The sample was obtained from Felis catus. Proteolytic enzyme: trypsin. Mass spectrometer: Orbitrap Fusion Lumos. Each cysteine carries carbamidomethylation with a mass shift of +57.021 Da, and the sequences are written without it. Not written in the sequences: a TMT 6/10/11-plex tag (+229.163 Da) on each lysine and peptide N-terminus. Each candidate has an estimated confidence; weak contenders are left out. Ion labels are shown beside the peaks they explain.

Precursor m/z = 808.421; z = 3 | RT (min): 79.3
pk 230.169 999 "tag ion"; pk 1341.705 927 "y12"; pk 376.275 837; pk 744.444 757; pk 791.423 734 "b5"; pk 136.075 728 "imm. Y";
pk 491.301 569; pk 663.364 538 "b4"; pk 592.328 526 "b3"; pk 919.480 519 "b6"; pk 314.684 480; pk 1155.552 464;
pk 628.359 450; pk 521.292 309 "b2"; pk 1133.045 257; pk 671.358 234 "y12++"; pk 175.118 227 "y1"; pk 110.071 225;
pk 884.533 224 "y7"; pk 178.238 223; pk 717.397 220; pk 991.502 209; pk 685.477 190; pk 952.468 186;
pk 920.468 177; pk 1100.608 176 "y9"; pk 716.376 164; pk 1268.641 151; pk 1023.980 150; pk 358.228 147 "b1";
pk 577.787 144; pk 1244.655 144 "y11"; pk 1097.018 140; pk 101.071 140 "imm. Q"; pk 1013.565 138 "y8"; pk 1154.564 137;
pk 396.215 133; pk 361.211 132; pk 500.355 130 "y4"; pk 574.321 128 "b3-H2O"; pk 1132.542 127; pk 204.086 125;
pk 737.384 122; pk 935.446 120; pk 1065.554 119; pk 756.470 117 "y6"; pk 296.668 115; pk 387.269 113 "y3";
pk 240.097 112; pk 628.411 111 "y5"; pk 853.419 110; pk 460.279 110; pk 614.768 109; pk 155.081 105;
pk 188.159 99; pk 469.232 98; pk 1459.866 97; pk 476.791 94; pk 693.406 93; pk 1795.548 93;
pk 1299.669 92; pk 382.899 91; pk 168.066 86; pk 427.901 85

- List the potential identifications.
  QYAAQQYPGSSEQQQLLVR (confidence 99%)

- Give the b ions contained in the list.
  b1, b2, b3, b4, b5 and b6.